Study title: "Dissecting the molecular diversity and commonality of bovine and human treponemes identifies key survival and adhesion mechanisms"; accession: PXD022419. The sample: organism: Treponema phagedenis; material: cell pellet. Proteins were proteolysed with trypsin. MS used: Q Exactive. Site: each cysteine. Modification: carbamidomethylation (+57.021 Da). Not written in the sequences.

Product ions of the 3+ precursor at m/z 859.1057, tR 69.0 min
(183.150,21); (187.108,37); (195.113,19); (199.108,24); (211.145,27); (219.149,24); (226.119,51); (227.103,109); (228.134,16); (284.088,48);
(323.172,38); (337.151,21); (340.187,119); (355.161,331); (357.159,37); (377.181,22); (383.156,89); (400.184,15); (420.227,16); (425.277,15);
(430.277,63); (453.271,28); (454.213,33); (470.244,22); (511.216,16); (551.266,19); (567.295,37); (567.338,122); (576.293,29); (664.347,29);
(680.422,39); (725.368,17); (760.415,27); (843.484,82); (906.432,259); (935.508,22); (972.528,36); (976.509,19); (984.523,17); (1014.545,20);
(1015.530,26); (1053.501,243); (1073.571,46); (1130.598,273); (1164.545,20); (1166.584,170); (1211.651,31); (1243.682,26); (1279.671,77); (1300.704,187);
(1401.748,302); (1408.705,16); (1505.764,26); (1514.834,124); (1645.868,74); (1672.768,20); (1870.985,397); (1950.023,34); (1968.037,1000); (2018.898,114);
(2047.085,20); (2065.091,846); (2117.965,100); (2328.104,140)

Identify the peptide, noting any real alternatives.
{"(pyro)-QGDVQPPPQMITGIGTEYIHGVVR": "99%"}

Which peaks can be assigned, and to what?
195.113: int(PP), 226.119: int(QP), 228.134: int(VQ), 284.088: b3, 323.172: int(QPP), 355.161: a4, 357.159: int(PQM), 383.156: b4, 400.184: int(GDVQ), 420.227: int(QPPP), 430.277: y4, 454.213: int(PPQM), 470.244: int(PQMI), 511.216: b5, 551.266: int(PPPQM), 567.295: int(PPQMI), 567.338: y5, 664.347: int(PPPQMI), 680.422: y6, 843.484: y7, 972.528: y8, 984.523: y18++, 1073.571: y9, 1130.598: y10, 1243.682: y11, 1300.704: y12, 1401.748: y13, 1514.834: y14, 1645.868: y15, 1870.985: y17, 1950.023: y18-H2O, 1968.037: y18, 2047.085: y19-H2O, 2065.091: y19

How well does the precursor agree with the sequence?
By calculation the m/z is 859.1040, which means an error of +2.0 ppm.

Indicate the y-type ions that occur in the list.
y4, y5, y6, y7, y8, y9, y10, y11, y12, y13, y14, y15, y17, y18 and y19.